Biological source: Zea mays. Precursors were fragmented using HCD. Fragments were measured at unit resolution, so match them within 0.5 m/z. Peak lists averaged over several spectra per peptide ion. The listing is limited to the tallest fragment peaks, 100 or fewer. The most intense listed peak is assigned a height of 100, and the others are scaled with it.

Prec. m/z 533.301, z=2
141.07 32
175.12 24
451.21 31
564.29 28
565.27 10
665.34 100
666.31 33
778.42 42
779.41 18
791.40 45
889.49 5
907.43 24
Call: GTEITLYLR, 99%
Modifications: none
Formula: C48H80N12O15
Calculated mass: 1064.5866 Da
Cleavages seen: 6 of 8
Fragment ions: {"b2-H2O": 141.07, "y1": 175.12, "y3": 451.21, "y4": 564.29, "y4 13C": 565.27, "y5": 665.34, "y5 13C": 666.31, "y6": 778.42, "y6 13C": 779.41, "y7-H2O": 889.49, "y7": 907.43}